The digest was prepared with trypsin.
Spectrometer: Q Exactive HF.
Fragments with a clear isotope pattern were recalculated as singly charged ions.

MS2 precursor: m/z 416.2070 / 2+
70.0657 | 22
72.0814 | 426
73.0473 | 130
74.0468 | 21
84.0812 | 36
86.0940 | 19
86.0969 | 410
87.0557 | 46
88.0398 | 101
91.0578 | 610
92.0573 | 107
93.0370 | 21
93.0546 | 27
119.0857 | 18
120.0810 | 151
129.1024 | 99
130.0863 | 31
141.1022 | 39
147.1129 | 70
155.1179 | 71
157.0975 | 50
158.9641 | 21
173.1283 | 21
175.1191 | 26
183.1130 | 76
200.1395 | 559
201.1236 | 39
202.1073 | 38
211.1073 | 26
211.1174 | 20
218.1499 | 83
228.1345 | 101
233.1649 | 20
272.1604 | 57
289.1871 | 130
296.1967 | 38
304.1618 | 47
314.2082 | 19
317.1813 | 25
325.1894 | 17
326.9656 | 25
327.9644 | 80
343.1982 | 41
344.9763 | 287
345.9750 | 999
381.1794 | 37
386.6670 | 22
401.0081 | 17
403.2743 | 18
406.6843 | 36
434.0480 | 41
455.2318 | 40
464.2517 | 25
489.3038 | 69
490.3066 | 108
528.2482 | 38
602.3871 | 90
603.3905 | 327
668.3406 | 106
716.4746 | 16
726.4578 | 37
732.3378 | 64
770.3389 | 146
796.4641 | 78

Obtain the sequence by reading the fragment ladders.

Precursor m/z = 416.2070, charge = 2+, neutral mass = 830.399 Da.

y series, read from the C-terminus, starting from water plus a proton (19.018):
y1 147.1129: +128.0951 = K
y3 381.1794: +234.0665 = a gap that could be C + M, or M(+15.99) + S
y4 528.2482: +147.0688 = F
y6 732.3378: +204.0896 = a gap that could be F + G
Remaining mass between the last y ion and MH+: 99.07 = V

b series | from N-terminus | start H+ (1.007):
b ion 157.0975: +156.0902 = a gap that could be R, or G + V
b ion 304.1618: +147.0643 = F

The complement of y 732.3378 lies 57.02 from b 157.0975: G

Reading, N- to C-terminus: VGFF[gap 234.0665]K (unresolved stretches are given as masses).

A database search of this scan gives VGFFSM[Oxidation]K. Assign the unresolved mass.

- SM[Oxidation]: calculated 234.067, observed 234.0665
Peptide mass: 830.400 Da (calculated).

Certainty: very strong, 99%
Fragment assignments: 72.0814 imm. V | 84.0812 imm. K-NH3 | 120.0810 imm. F | 129.1024 a2 | 130.0863 y1-NH3 | 147.1129 y1 | 157.0975 b2 | 304.1618 b3 | 317.1813 y3-CH4SO | 381.1794 y3 | 464.2517 y4-CH4SO | 528.2482 y4 | 668.3406 y6-CH4SO | 732.3378 y6